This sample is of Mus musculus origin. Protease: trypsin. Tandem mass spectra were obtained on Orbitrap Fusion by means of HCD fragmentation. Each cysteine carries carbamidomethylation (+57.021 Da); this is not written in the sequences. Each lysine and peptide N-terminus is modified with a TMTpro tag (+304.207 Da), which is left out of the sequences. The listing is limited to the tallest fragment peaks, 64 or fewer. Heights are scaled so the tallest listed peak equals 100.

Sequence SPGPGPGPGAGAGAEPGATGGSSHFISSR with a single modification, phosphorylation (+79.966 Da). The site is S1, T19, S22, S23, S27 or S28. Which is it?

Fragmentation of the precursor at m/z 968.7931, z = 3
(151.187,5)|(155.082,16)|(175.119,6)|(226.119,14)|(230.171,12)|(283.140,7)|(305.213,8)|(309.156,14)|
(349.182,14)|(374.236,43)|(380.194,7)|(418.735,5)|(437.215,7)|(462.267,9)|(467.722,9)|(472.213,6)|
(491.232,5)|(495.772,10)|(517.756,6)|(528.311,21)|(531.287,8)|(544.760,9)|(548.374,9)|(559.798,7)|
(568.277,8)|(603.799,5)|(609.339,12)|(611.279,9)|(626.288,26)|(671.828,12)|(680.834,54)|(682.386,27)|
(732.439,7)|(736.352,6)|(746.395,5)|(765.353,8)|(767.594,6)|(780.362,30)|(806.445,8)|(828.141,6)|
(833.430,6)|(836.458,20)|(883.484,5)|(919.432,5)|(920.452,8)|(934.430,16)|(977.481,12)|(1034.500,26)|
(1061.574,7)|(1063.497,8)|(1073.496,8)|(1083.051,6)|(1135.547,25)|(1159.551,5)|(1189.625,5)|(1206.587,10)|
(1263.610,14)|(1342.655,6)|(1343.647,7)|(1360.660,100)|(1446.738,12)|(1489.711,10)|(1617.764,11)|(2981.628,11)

Modified at S1: S[Phospho]PGPGPGPGAGAGAEPGATGGSSHFISSR. Ion(s) y_14++ at 680.834, b_5 at 780.362 and y_14 at 1360.660: match for S1, no match for T19. The assignment to S1 agrees with y_14++ at 680.834, b_5 at 780.362 and y_14 at 1360.660, while the assignment to S22 does not. The modification must be on S1, not on S23, to fit y_14++ at 680.834, b_5 at 780.362 and y_14 at 1360.660.

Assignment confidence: confident
Assignments: PG internal at 155.082 | y_1 at 175.119 | PGA internal at 226.119 | GPGA internal at 283.140 | cleaved tag at 305.213 | PGPG internal at 309.156 | y_3 at 349.182 | PGPGA internal at 380.194 | PGPGAG internal at 437.215 | y_4 at 462.267 | b_1 at 472.213 | y_10++ at 517.756 | b_3-H3PO4 at 528.311 | y_11++ at 568.277 | y_12++ at 603.799 | y_5 at 609.339 | b_3 at 626.288 | y_14-H2O++ at 671.828 | y_14++ at 680.834 | b_5-H3PO4 at 682.386 | y_15-H2O++ at 736.352 | y_6 at 746.395 | b_5 at 780.362 | y_7 at 833.430 | b_7-H3PO4 at 836.458 | y_8 at 920.452 | b_7 at 934.430 | y_9 at 977.481 | y_10 at 1034.500 | b_10-H3PO4 at 1061.574 | y_11 at 1135.547 | b_10 at 1159.551 | b_12-H3PO4 at 1189.625 | y_12 at 1206.587 | y_13 at 1263.610 | y_14-H2O at 1342.655 | y_14-H2O iso1 at 1343.647 | y_14 at 1360.660 | b_15-H3PO4 at 1446.738 | y_15 at 1489.711 | y_17 at 1617.764